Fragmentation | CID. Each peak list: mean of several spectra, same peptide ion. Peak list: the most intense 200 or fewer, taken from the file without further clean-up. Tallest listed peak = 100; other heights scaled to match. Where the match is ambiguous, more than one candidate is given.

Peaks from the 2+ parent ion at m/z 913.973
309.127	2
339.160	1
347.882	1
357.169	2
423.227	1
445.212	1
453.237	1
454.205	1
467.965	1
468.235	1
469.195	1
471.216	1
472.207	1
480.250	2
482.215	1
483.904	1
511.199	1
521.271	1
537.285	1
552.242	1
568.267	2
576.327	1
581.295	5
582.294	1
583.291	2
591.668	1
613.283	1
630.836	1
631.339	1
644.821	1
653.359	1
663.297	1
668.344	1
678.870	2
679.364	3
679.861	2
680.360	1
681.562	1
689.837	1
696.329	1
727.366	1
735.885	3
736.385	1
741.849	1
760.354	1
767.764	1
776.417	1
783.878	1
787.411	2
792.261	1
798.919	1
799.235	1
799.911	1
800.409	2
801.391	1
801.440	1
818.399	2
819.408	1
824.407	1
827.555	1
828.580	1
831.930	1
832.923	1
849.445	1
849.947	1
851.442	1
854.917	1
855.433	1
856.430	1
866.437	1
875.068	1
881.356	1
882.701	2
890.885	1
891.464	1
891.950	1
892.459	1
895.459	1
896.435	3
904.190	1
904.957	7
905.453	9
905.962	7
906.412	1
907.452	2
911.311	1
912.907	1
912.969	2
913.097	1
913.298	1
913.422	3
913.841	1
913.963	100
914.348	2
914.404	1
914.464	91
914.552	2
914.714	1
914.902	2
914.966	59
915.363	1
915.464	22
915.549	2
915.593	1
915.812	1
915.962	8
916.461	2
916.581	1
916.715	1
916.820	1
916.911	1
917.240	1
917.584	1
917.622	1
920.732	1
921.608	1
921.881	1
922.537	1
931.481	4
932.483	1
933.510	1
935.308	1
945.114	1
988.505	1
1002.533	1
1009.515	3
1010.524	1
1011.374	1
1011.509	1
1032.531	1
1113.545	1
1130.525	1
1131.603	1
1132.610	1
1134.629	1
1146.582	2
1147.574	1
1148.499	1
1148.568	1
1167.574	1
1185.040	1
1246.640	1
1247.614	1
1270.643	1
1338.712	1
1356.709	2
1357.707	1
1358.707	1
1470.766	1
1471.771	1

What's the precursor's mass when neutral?
Result 1825.931 Da; calc: (m/z − 1.00728) × 2.

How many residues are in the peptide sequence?
16 residues long.

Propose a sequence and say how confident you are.
EVQNPIHLTVDTGFTR [99%]

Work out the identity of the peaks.
- 423.227: y3
- 480.250: y4
- 581.295: y5
- 696.329: y6
- 896.435: y8
- 1009.515: y9
- 1146.582: y10
- 1356.709: y12
- 678.870: y12 2+
- 1470.766: y13
- 735.885: y13 2+
- 799.911: y14 2+
- 849.445: y15 2+
- 357.169: b3
- 471.216: b4
- 568.267: b5
- 818.399: b7
- 931.481: b8
- 1032.531: b9
- 1131.603: b10
- 1246.640: b11
- 1338.712: y12-H2O
- 727.366: y13-NH3 2+
- 339.160: b3-H2O
- 800.409: b7-H2O
- 801.391: b7-NH3
- 904.957: prec-H2O 2+
- 905.453: prec-NH3 2+
- 913.963: prec 2+
- 453.237: int QNPI
- 582.294: y5 isotope
- 679.364: y12 2+ isotope
- 679.861: y12 2+ 2nd isotope
- 680.360: y12 2+ 3rd isotope
- 736.385: y13 2+ isotope
- 819.408: b7 isotope
- 849.947: y15 2+ isotope
- 905.962: prec-NH3 2+ isotope
- 914.464: prec 2+ isotope
- 932.483: b8 isotope
- 1010.524: y9 isotope
- 1132.610: b10 isotope
- 1147.574: y10 isotope
- 1357.707: y12 isotope
- 1358.707: y12 2nd isotope

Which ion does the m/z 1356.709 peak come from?
The signal at m/z 1356.709 corresponds to y12, namely the last 12 residues (PIHLTVDTGFTR), charge 1+.

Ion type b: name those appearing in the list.
b3, b4, b5, b7, b8, b9, b10 and b11.

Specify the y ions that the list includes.
y3, y4, y5, y6, y8, y9, y10, y12, y13, y14 and y15.